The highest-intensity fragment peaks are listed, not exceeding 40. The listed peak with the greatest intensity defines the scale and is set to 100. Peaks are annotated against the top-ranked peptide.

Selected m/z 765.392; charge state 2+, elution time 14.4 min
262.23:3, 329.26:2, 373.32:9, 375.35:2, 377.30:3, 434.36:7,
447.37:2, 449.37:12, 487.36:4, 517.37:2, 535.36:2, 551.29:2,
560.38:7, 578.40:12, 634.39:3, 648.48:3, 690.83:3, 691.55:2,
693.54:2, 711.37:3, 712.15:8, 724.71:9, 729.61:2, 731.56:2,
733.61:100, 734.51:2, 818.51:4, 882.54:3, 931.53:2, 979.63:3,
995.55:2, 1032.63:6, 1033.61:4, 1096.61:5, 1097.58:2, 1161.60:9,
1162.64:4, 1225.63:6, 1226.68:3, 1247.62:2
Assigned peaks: 551.29 is y4 | 882.54 is y7 | 995.55 is y8 | 1096.61 is y9 | 434.36 is b1 | 535.36 is b2 | 648.48 is b3 | 979.63 is b6 | 517.37 is b2-H2O | 731.56 is b4-H2O | 1097.58 is y9 isotope
Candidate sequences:
#1 (+304.21)-ETLTTEM(+15.99)QTR, probability 0.90
Theoretical neutral mass: 1528.7710 Da | Bonds covered: 4 of 9 | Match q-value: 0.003 | Source protein: SUZ12 polycomb repressive complex 2 subunit (Suz12, A0A8I6AIG5) | Position in protein: 403-412 | Observed mass: 1528.769 Da | Residues whose order the peaks leave open: T4-E6, M7-R10

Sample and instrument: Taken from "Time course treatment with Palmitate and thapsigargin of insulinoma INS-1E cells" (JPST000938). The sample originates from Rattus rattus. Protease: trypsin. MS instrument: LTQ Orbitrap Velos | fragmentation: CID. Fragment m/z values are accurate only to about 0.5.